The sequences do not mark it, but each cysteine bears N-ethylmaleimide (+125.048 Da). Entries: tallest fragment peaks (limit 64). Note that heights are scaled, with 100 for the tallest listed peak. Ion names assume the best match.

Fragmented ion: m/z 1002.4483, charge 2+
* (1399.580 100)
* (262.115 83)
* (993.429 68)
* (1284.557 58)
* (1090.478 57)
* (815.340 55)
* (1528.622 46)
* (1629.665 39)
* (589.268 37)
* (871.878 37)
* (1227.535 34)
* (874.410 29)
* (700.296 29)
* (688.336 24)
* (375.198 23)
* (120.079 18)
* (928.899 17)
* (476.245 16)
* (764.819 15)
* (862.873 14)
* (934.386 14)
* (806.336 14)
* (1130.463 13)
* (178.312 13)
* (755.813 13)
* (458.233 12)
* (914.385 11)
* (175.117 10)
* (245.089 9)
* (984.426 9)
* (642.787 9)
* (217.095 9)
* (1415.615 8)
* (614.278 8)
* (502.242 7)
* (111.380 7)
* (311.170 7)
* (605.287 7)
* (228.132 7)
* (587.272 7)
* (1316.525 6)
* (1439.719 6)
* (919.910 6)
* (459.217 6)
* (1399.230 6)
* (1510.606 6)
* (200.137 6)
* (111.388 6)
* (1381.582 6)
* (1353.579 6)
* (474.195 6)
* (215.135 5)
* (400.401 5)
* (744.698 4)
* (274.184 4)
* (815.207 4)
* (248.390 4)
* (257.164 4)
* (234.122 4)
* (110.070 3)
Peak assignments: y1 +R (175.117); y2 +V (274.184); y3 +C (502.242); y4 +S (589.268); y5 +V (688.336); y6 +W (874.410); y8 +SE (1090.478); y9 +H (1227.535); y9++ (614.278); y10 +G (1284.557); y10++ (642.787); y11 +D (1399.580); y11++ (700.296); y12 +E (1528.622); y12++ (764.819); y13 +T (1629.665); y13++ (815.340); y14++ +I (871.878); y15++ +N (928.899); b2 +FN (262.115); b3 +I (375.198); b4 +T (476.245); b5 +E (605.287); b8 +DGH (914.385); b10 +SE (1130.463); b11 +W (1316.525); b12 +V (1415.615); y11-H2O (1381.582); y12-H2O (1510.606); y12-H2O++ (755.813); y13-H2O++ (806.336); y14-H2O++ (862.873); y15-H2O++ (919.910); b2-NH3 (245.089); b4-H2O (458.233); b4-NH3 (459.217); b5-H2O (587.272); a2 (234.122); parent-H2O++ (993.429); int NI-CO (200.137); int IT (215.135); int NI (228.132); imm. H (110.070); imm. F (120.079)
Top candidate: FNITEDGHSEWVSCVR 0.99
Modifications: only the fixed ones
Chemical formula: C87H126N24O29S
Intensity explained: 90%
Measured neutral mass: 2002.882 Da
Residues the ladder does not order: S9-E10

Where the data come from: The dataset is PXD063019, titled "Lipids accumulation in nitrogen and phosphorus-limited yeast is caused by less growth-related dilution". Species in the dataset: Yarrowia lipolytica and Rhodotorula toruloides. Sample details: strain: IFO0880; material: cells; method: label-free data-dependent acquisition, Orbitrap Fusion Lumos. The protease used was trypsin. Fragmentation method: HCD.